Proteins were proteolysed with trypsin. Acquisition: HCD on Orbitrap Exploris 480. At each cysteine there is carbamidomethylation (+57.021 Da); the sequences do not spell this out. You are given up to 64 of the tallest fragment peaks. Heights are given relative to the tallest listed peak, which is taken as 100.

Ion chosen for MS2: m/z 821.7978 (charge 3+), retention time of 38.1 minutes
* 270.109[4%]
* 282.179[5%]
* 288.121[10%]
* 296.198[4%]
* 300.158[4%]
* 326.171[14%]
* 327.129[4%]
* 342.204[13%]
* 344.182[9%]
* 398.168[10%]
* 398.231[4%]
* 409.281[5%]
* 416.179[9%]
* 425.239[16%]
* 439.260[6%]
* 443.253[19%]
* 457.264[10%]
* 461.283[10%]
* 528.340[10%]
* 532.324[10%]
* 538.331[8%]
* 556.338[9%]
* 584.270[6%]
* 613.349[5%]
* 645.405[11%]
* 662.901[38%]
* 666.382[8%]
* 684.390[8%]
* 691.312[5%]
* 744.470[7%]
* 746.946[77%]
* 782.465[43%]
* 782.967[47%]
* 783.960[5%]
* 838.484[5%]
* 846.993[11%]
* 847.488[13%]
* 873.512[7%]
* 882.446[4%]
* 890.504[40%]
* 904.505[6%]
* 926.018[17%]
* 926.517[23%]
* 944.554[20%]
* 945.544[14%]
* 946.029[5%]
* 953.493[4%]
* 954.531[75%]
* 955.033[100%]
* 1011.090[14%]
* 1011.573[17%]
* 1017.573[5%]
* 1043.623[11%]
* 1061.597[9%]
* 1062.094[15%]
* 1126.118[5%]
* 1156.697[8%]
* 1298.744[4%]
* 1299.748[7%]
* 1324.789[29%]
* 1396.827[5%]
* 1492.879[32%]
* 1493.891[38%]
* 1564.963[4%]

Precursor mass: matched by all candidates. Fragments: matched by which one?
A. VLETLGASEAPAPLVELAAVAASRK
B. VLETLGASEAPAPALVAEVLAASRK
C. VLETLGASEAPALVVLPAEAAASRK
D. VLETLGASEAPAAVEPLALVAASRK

Result: B, VLETLGASEAPAPALVAEVLAASRK.

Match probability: 99%
Peaks accounted for: 461.283 -> y(4), 532.324 -> y(5), 645.405 -> y(6), 744.470 -> y(7), 873.512 -> y(8), 944.554 -> y(9), 1043.623 -> y(10), 1156.697 -> y(11), 1324.789 -> y(13), 662.901 -> y(13)++, 1492.879 -> y(15), 746.946 -> y(15)++, 782.465 -> y(16)++, 846.993 -> y(17)++, 890.504 -> y(18)++, 926.018 -> y(19)++, 954.531 -> y(20)++, 1011.090 -> y(21)++, 1061.597 -> y(22)++, 1126.118 -> y(23)++, 342.204 -> b(3), 443.253 -> b(4), 556.338 -> b(5), 613.349 -> b(6), 684.390 -> b(7), 838.484 -> y(17)-NH3++, 945.544 -> y(20)-H2O++, 946.029 -> y(20)-NH3++, 425.239 -> b(4)-H2O, 538.331 -> b(5)-H2O, 666.382 -> b(7)-H2O, 882.446 -> b(9)-H2O, 953.493 -> b(10)-H2O, 528.340 -> a(5), 270.109 -> internal ASE-H2O, 282.179 -> internal PAL, 288.121 -> internal ASE, 326.171 -> internal LET-H2O, 344.182 -> internal LET, 457.264 -> internal LETL, 782.967 -> y(16)++ M+1, 847.488 -> y(17)++ M+1, 926.517 -> y(19)++ M+1, 955.033 -> y(20)++ M+1, 1062.094 -> y(22)++ M+1, 1493.891 -> y(15) M+1